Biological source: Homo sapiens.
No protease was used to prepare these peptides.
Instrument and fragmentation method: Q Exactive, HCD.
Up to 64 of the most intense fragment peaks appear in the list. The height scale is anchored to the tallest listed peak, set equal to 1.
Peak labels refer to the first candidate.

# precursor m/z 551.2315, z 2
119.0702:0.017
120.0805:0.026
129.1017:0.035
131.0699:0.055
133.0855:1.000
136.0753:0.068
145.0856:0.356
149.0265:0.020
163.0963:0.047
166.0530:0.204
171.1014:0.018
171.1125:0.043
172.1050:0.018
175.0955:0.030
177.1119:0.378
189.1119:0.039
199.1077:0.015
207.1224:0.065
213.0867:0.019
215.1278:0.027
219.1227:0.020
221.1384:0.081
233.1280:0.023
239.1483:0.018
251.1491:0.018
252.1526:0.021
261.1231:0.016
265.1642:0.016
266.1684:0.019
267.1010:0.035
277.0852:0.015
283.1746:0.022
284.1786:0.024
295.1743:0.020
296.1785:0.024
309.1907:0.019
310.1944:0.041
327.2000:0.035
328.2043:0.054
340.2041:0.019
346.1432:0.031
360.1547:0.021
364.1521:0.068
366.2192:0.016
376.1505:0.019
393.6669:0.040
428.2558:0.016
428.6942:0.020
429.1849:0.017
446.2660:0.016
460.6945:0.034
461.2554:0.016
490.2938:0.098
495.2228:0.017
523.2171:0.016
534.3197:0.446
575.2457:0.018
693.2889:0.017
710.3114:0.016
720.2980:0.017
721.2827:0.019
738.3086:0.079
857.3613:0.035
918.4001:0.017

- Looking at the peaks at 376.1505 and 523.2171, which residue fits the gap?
  Difference 147.0666, in line with phenylalanine (F) (residue mass 147.0684).

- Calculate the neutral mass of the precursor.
  Taking the proton mass 1.00728 off the m/z and then multiplying by 2 gives 1100.448 Da.

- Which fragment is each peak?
  120.08 imm(F), 136.08 imm(Y), 166.05 y1, 233.13 a2, 261.12 b2, 267.10 y2, 346.14 y3-H2O, 364.15 y3, 376.15 b3, 495.22 a4, 523.22 b4, 710.31 a6, 720.30 b6-H2O, 721.28 b6-NH3, 738.31 b6, 918.40 b8-H2O

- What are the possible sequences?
  YPDFTNPTM(ox)
Estimated confidence: confident

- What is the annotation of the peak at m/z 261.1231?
  m/z 261.1231: b2, the first 2 residues (YP), charge 1+.

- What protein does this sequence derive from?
  Neutral alpha-glucosidase AB (GANAB, Q14697), residues 509 to 517.

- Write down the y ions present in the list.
  y1, y2 and y3.

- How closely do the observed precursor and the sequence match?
  Theoretical m/z = 551.2315, thus error = 0.0 ppm.